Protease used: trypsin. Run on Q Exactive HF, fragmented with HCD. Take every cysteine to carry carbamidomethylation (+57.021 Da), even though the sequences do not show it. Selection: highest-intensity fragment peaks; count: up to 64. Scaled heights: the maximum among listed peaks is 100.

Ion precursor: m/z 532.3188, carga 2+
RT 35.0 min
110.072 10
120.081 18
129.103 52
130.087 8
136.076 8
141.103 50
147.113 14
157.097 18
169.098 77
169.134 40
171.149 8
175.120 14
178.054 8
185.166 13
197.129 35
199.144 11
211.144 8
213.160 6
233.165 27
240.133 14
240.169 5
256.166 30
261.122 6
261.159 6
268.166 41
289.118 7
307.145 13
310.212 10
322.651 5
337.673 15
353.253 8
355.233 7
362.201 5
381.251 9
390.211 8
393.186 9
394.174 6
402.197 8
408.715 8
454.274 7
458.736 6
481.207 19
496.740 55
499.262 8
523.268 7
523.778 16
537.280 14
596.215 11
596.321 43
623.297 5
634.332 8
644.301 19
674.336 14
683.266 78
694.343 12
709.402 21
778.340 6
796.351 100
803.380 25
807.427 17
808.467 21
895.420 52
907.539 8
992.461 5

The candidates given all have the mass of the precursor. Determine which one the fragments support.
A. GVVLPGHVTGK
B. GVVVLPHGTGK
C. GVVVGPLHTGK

B. Matched b and y ions: 6 for A, 11 for B and 8 for C.

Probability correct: 0.99
What each peak is: 147.113 is y_1 | 362.201 is y_4 | 499.262 is y_5 | 596.321 is y_6 | 709.402 is y_7 | 808.467 is y_8 | 907.539 is y_9 | 454.274 is y_9^2 | 157.097 is b_2 | 256.166 is b_3 | 355.233 is b_4 | 130.087 is y_1-NH3 | 129.103 is a_2 | 310.212 is int. VLP | 110.072 is immonium H